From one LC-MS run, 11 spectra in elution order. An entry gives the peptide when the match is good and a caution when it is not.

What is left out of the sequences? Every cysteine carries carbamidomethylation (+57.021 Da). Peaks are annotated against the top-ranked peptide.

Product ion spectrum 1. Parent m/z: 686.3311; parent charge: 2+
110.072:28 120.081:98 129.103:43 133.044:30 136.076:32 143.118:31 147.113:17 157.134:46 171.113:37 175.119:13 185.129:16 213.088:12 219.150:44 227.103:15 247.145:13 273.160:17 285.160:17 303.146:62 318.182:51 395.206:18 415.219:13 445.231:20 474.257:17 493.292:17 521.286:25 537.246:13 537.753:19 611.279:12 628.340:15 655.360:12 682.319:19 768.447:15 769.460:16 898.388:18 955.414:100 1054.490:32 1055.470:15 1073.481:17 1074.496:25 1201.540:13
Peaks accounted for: 120.081 Imm-F; 129.103 y1-18; 136.076 Imm-Y; 147.113 y1
Top candidate: VNEFGVSYAEEK (30%)

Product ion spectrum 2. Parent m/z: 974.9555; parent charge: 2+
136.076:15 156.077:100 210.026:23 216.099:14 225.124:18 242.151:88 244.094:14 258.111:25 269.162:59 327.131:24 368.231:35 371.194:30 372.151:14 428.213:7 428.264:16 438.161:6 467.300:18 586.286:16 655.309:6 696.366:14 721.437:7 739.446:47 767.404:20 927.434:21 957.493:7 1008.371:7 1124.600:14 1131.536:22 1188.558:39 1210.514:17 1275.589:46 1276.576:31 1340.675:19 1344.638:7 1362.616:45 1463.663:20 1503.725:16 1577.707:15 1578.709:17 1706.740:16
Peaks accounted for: none made
Top candidate: unknown

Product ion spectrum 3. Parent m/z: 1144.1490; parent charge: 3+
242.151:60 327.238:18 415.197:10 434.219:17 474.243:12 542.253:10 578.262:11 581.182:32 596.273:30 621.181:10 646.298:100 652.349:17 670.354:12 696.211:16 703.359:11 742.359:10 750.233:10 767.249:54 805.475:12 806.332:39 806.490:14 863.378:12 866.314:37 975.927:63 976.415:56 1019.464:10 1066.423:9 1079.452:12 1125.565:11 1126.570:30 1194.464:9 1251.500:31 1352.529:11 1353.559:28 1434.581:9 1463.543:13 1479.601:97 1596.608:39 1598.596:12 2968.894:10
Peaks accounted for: none made
Top candidate: no confident match

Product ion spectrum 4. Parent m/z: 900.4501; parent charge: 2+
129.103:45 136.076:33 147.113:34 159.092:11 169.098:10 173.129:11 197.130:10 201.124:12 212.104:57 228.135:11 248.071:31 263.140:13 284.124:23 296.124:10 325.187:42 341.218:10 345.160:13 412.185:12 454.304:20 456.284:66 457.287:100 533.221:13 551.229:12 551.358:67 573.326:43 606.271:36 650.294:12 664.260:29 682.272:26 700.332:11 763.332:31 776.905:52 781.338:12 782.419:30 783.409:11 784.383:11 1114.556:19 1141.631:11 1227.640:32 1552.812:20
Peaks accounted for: 129.103 y1-18; 147.113 y1; 248.071 b2; 284.124 PAD internal; 412.185 PADQ internal; 454.304 y4; 551.358 y5; 776.905 y14(2+); 1141.631 y10; 1552.812 y14
Top candidate: SCPADQTLDFNPPPLK (75%)

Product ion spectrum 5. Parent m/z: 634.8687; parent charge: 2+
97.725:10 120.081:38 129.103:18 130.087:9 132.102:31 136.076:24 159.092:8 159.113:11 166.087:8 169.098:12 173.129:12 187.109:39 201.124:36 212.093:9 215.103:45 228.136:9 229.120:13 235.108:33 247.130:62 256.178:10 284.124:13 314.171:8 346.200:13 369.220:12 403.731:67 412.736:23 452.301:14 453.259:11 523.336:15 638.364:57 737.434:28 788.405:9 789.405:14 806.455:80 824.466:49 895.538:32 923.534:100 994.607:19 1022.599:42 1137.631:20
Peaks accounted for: none made
Top candidate: unidentified

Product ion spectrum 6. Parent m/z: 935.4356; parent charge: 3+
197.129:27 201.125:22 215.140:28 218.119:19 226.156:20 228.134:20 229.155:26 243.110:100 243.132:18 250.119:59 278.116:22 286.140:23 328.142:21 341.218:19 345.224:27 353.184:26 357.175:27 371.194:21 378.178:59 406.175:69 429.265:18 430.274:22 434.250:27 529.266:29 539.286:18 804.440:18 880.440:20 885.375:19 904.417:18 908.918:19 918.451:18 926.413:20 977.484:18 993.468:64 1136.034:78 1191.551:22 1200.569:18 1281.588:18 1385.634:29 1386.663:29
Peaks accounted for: 243.110 b3; 286.140 GDI internal; 345.224 y3; 357.175 GDIA internal; 378.178 a4; 406.175 b4; 880.440 y7; 993.468 y17(2+); 1136.034 y20(2+); 1191.551 y21-17(2+); 1281.588 y22(2+); 1385.634 y11
Top candidate: GANYQGDIAVDDISFDKDCFIDVAR (90%)
Molecular formula: C121H182N32O43S

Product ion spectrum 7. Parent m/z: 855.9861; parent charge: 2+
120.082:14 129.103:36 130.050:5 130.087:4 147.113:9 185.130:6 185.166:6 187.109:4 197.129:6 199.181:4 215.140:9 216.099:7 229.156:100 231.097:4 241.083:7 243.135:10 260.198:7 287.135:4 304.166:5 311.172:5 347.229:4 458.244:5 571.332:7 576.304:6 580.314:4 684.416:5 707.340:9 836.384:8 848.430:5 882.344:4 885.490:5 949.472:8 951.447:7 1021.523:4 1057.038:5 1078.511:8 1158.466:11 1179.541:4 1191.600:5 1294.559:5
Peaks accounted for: none made
Top candidate: no reliable match

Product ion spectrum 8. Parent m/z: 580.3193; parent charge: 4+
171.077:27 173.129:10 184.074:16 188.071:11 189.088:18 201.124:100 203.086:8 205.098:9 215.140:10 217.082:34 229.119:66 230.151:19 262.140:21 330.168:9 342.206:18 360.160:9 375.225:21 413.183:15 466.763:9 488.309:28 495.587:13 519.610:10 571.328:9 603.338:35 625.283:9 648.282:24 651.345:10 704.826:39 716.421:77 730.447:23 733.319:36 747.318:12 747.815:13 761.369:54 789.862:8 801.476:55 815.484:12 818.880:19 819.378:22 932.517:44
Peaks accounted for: none made
Top candidate: not identified

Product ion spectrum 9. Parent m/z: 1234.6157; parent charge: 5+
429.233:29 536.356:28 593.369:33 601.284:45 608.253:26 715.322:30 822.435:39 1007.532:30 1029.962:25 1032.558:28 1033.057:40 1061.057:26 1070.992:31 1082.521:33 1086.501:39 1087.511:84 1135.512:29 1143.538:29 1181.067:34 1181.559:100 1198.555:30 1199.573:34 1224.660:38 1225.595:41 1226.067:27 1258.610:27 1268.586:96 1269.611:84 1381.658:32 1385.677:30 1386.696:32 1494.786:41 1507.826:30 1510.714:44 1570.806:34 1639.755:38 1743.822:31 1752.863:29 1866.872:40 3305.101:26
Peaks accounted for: none made
Top candidate: none found

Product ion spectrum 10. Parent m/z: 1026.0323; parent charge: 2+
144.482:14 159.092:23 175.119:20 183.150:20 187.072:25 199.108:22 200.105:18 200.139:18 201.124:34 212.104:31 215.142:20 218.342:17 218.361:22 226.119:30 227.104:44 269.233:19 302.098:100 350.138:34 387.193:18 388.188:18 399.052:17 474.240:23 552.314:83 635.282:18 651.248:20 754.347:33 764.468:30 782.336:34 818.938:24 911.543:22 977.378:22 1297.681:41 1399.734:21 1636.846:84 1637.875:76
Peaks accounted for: 175.119 y1; 187.072 b2; 199.108 PE-28 internal; 201.124 VT internal; 227.104 PE internal; 302.098 b3; 552.314 y4; 764.468 y6; 818.938 y13(2+); 911.543 y7; 1297.681 y10; 1636.846 y13
Top candidate: ADDLPELEEQFLVTLYR (98%)
Molecular formula: C93H143N21O31

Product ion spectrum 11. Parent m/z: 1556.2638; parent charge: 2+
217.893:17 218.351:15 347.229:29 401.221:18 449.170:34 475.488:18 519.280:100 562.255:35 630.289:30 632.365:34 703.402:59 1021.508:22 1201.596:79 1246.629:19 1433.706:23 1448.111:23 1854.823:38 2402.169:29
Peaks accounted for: none made
Top candidate: unassigned

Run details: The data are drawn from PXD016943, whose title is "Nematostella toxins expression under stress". Sample: Nematostella vectensis. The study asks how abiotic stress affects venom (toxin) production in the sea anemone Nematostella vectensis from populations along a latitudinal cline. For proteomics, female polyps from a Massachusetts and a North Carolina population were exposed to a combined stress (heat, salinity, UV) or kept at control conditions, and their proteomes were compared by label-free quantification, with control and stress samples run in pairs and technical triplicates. Proteins were proteolysed with trypsin. Acquisition details: instrument Q Exactive, fragmentation HCD.